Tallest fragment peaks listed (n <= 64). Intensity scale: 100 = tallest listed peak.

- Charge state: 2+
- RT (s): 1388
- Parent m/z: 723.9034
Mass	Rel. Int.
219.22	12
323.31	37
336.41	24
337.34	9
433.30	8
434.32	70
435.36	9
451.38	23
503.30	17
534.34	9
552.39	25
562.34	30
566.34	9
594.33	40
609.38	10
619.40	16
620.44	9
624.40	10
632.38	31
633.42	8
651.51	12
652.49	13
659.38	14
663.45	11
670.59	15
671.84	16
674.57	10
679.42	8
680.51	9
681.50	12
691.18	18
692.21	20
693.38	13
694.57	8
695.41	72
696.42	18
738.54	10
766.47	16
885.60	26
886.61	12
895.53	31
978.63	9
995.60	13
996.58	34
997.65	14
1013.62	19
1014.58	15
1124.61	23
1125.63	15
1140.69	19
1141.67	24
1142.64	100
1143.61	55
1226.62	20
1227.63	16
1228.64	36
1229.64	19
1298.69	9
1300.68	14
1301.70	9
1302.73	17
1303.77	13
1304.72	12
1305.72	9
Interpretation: (+304.21)-EQGFETK(+304.21) (near certain)
Elemental formula: C50[13C]14H103N15[15N]2O20
Theoretical neutral mass: 1445.7976 Da
Precursor error: -3.7 ppm
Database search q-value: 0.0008
Protein match: Adenosine kinase (Adk, Q64640)
Residues whose order the peaks leave open: none
Fragment assignments: y1+ = 451.38, y2+ = 552.39, y3+ = 681.50, y5+ = 885.60, y6+ = 1013.62, b1+ = 434.32, b2+ = 562.34, b3+ = 619.40, b4+ = 766.47, b5+ = 895.53, b6+ = 996.58, y1-H2O+ = 433.30, y3-H2O+ = 663.45, y6-H2O+ = 995.60, b6-H2O+ = 978.63, a2+ = 534.34, b1+ iso1 = 435.36, y5+ iso1 = 886.61, b6+ iso1 = 997.65, y6+ iso1 = 1014.58

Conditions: The material is from Rattus rattus. Sample details: material: INS-1E insulinoma cells; strain: INS-1E. Digestion of the proteins employed trypsin. Spectra were acquired by CID fragmentation; the instrument was LTQ Orbitrap Velos. The fragment scans are low resolution (about ±0.5 m/z).